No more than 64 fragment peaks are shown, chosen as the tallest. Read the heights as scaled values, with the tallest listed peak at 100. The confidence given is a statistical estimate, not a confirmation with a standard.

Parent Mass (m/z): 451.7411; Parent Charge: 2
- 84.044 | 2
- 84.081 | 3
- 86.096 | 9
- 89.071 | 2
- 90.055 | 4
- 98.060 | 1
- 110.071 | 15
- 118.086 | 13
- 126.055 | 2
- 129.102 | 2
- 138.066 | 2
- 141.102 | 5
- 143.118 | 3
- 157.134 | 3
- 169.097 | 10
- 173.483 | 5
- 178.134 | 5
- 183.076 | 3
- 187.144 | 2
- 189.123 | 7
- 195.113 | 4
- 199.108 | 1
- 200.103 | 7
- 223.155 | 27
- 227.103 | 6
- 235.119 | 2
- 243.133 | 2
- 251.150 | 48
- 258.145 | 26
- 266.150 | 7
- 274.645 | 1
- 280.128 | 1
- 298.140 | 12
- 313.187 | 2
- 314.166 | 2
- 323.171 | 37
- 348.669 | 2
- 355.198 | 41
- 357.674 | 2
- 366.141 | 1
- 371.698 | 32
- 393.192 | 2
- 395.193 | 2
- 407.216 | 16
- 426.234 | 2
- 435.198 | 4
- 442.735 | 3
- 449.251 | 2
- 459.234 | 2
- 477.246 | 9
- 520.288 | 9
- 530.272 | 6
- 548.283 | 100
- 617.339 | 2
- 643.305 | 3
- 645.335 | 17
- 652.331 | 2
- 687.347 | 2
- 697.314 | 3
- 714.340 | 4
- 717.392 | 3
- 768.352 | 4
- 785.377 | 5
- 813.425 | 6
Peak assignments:
| m/z | ion |
|---|---|
| 548.283 | b5 |
| 251.150 | b2 |
| 355.198 | y4 |
| 323.171 | b6^2+ |
| 371.698 | b7^2+ |
| 223.155 | a2 |
| 258.145 | y3 |
| 645.335 | b6 |
| 407.216 | b8^2+ |
| 110.071 | imm. H |
| 298.140 | PEA internal |
| 169.097 | AP internal |
| 520.288 | a5 |
| 477.246 | b4 |
| 86.096 | imm. L/I |
| 266.150 | APP internal |
| 227.103 | PE internal |
| 530.272 | b5-H2O |
| 813.425 | b8 |
| 141.102 | AP-CO internal |
| 90.055 | y1 |
| 195.113 | PP internal |
| 442.735 | prec-H2O^2+ |
| 84.044 | imm. E-H2O |
| 426.234 | y5 |
| 395.193 | PEAP internal |
| 652.331 | y7 |
| 617.339 | a6 |
| 449.251 | a4 |
| 314.166 | b6-H2O^2+ |
| 459.234 | b4-H2O |
| 199.108 | PE-CO internal |
| 280.128 | PEA-H2O internal |
| 274.645 | b5^2+ |
Peptide candidates:
* HLPEAPPAA (confident)
Formula: C41H63N11O12
Calculated mass: 901.4658 Da
Share of listed intensity explained: 82%
Bonds covered: 6 of 8
From protein: V-set and transmembrane domain-containing protein 2-like protein (VSTM2L, Q96N03)
Observed mass: 901.468 Da
Residues the ladder does not order: H1-L2, P3-E4

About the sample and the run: Taxon: Homo sapiens. Sample details: run type: fraction series; strain: SK-N-MC expressing HLA-A*02:01; material: cells; health: Ewing sarcoma; treatment: interferon gamma; dose: 100 IU/mL; time: 24 h; extract: HLA class I peptides (bb7.2 immunoprecipitation); fraction: 1. Keep in mind that nobody digested this sample with a protease before measuring it. Setup: Orbitrap Fusion, HCD.